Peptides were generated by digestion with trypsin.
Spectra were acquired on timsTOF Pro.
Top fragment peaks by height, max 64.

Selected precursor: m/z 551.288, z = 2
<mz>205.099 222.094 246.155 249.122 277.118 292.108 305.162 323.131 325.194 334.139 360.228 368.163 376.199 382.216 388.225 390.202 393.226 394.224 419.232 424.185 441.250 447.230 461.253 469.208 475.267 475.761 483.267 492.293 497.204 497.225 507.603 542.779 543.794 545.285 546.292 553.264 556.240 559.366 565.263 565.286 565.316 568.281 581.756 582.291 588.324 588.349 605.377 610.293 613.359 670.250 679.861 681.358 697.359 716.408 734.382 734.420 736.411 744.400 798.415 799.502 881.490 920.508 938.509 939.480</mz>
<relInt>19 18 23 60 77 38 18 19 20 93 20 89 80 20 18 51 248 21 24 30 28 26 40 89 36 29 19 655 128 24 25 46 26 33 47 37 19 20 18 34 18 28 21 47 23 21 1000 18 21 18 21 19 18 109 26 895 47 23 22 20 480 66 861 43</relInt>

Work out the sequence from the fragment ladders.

The neutral mass of the precursor (m/z 551.288, 2+) is 1100.561 Da.

y ladder, read from the C-terminal end, beginning with water plus a proton (19.018):
y2 246.155: +227.137 = a gap consistent with A + R, or L/I + N, or Q + V
y3 393.226: +147.071 = F
y4 492.293: +99.067 = V
y5 605.377: +113.084 = L/I
y6 734.420: +129.043 = E
y7 881.490: +147.070 = F
y8 938.509: +57.019 = G
Delta mass, final y ion to intact peptide (MH+): 163.06 = Y

b ions in order from the N-terminus, measured from a proton (1.007):
b? 368.163: +367.156 = an open gap
b? 497.204: +129.041 = E
b? 610.293: +113.089 = L/I

Partial sequence: YGFELVF{227.137}. L stands for leucine or isoleucine, which have the same mass.

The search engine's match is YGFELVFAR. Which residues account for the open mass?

Gap 227.137 -> AR (227.138)
The whole peptide comes to 1100.565 Da, against 1100.561 measured.

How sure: very high, 99%
Peak assignments: 605.377 y5, 734.420 y6, 938.509 y8, 492.293 y4, 881.490 y7, 393.226 y3, 497.204 b4, 716.408 y6-H2O, 334.139 int GFE, 368.163 b3, 469.208 a4, 376.199 y3-NH3, 277.118 int FE, 920.508 y8-H2O, 249.122 int FE-CO, 390.202 int FEL, 582.291 a5, 542.779 precursor-NH3++, 461.253 y8-NH3++, 475.267 y4-NH3, 441.250 y7++, 246.155 y2, 588.349 y5-NH3, 360.228 int LVF, 205.099 int GF, 610.293 b5